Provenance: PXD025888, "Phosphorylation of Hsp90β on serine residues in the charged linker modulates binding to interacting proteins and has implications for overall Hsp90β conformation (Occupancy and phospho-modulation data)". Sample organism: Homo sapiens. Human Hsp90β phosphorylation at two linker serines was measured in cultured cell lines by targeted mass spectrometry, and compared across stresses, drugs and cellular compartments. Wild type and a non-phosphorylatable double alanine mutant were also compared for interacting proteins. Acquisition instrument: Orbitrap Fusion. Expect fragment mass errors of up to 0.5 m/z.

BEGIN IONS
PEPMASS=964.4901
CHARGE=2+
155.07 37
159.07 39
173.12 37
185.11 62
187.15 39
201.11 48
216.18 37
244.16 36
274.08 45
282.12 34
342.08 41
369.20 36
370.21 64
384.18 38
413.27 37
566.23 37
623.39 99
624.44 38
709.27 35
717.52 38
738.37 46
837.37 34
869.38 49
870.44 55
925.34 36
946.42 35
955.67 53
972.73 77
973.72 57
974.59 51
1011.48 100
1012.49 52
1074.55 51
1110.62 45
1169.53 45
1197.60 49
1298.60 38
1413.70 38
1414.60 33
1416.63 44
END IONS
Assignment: LSVSGADTSVSSVDGPVSQK[Label:13C(6)15N(2)] 0.99
Formula: C73[13C]6H134N20[15N]2O33; Theoretical neutral mass: 1926.9626 Da; Matched intensity: 49%; Bonds covered: 12 of 19; Organism: Homo sapiens
Marked peaks: 155.07 y1; 173.12 a2; 201.11 b2; 282.12 b3-H2O; 369.20 b4-H2O; 370.21 y3; 566.23 y5; 623.39 y6; 624.44 y6 isotope; 738.37 y7; 837.37 y8; 955.67 precursor-H2O++; 1011.48 y10; 1012.49 y10 isotope; 1110.62 y11; 1197.60 y12; 1298.60 y13; 1413.70 y14; 1414.60 y14 isotope